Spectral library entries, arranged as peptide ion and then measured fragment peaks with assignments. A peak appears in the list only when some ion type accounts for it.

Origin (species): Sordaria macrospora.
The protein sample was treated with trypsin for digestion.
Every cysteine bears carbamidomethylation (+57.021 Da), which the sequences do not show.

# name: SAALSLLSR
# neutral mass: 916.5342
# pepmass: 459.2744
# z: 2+
86.097,"56" = immonium L/I
115.087,"1" = internal AA-CO
131.081,"50" = a2
143.081,"1" = internal AA
157.133,"20" = internal AL-CO
159.076,"69" = b2
173.128,"4" = internal LS-CO
175.119,"12" = y1
185.128,"10" = internal AL
201.123,"8" = internal LS
230.113,"56" = b3
245.125,"4" = y2-NH3
262.151,"10" = y2
314.205,"1" = internal LSL
343.195,"2" = b4
358.208,"3" = y3-NH3
371.237,"3" = y7-H2O^2
375.234,"18" = y3
412.220,"2" = b5-H2O
488.321,"21" = y4
557.340,"3" = y5-H2O
575.350,"100" = y5
670.423,"2" = y6-H2O
688.434,"42" = y6
741.455,"2" = y7-H2O
759.469,"36" = y7
$$$$
Confidence: 99%

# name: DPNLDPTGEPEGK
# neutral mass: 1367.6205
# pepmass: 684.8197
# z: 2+
129.102,"4" = y1-H2O
147.113,"3" = y1
185.092,"15" = a2
186.124,"2" = y2-H2O
200.139,"4" = internal NL-CO
204.134,"15" = y2
212.103,"9" = internal PN
213.087,"14" = b2
227.103,"2" = internal EP
228.134,"6" = internal NL
299.136,"3" = a3
309.118,"6" = b3-H2O
310.102,"5" = b3-NH3
325.187,"3" = internal PNL
327.130,"32" = b3
343.160,"3" = internal NLD
385.173,"5" = internal PTGE
412.219,"16" = y4-H2O
423.188,"5" = b4-NH3
430.229,"52" = y4
440.215,"18" = b4
538.216,"9" = b5-NH3
555.240,"21" = b5
616.295,"9" = y6
717.347,"6" = y7
796.383,"7" = y8-H2O
814.395,"100" = y8
911.412,"6" = y9-H2O
929.421,"41" = y9
939.404,"5" = b9
1042.504,"15" = y10
1156.550,"6" = y11
$$$$
Confidence: 99%